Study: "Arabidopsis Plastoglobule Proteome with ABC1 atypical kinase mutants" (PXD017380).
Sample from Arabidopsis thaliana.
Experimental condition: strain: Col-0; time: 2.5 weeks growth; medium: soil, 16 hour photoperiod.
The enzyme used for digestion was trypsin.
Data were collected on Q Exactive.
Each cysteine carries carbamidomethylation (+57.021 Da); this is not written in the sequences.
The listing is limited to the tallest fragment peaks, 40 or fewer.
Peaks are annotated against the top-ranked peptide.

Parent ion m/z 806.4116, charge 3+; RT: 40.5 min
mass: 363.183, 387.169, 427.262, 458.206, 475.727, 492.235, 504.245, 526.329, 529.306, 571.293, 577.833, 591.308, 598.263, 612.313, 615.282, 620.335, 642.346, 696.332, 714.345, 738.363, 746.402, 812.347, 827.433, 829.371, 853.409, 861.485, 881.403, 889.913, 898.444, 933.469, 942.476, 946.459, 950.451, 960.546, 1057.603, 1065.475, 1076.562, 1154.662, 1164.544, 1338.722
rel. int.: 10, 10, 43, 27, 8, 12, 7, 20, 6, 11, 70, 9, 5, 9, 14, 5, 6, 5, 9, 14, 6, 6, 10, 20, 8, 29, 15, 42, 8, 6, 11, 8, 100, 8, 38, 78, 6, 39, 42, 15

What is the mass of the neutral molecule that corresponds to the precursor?
2416.213 Da, found by subtracting 1.00728 from the m/z and multiplying the difference by 3.

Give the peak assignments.
950.45	y8
1065.48	y9
427.26	b4
1164.54	y10
889.91	y16^2
526.33	b5
881.40	y16-17^2
738.36	y6
492.24	y4
363.18	y3
591.31	y5
946.46	y17^2
853.41	y7
475.73	y8^2

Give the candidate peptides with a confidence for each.
* DVLVVIPTSSNQVDPDFVESEK - near certain

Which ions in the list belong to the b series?
b4 and b5.

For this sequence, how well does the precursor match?
Referenced to the computed m/z of 806.4076, the error is +5.0 ppm.

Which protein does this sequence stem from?
Bifunctional aspartokinase/homoserine dehydrogenase 1, chloroplastic (AKHSDH1, Q9SA18), residues 232 to 253 (shared; other genes: 4).